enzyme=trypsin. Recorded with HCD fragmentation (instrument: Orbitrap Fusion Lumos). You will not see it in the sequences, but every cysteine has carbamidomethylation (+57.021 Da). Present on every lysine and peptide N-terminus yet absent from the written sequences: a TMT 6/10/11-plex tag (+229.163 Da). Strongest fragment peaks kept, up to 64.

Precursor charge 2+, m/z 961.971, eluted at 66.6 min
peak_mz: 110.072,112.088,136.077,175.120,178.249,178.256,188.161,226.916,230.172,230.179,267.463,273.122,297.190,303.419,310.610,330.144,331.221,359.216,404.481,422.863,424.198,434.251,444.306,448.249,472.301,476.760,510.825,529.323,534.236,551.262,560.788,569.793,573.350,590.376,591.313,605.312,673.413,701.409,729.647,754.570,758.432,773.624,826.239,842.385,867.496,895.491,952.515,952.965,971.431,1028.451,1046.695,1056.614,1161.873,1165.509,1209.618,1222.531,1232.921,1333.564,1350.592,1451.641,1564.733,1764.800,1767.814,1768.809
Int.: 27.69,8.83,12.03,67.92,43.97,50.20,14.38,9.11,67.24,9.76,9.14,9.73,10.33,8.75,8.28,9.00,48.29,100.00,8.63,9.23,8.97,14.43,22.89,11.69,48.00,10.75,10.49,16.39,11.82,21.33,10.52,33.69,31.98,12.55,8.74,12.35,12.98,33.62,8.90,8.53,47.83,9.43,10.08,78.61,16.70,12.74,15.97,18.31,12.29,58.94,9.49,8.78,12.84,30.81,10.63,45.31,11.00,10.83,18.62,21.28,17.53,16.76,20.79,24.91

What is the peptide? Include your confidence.
ELTQGHGEGAYGFGDR (prob. 99%)

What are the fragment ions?
imm H (110.07), imm R-NH3 (112.09), imm Y (136.08), y_1 (175.12), cleaved tag (230.17), y_2-NH3 (273.12), y_3-NH3 (330.14), a_1 (331.22), b_1 (359.22), internal TQGH (424.20), a_2 (444.31), b_2 (472.30), y_5-NH3 (534.24), y_5 (551.26), b_9-H2O²⁺ (560.79), b_9²⁺ (569.79), b_3 (573.35), b_10²⁺ (605.31), a_4 (673.41), b_4 (701.41), b_5 (758.43), y_8 (842.39), a_6 (867.50), b_6 (895.49), b_7 (952.52), precursor-H2O²⁺ (952.97), y_9 (971.43), y_10 (1028.45), y_11 (1165.51), b_10 (1209.62), y_12 (1222.53), y_13-NH3 (1333.56), y_13 (1350.59), y_14 (1451.64), y_15 (1564.73)

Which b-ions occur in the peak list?
b1, b2, b3, b4, b5, b6, b7, b9 and b10.

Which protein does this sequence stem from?
Geranylgeranyl pyrophosphate synthase-like protein (Dhaf_0098, B8FY62), residues 249 to 264.

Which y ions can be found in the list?
y1, y5, y8, y9, y10, y11, y12, y13, y14 and y15.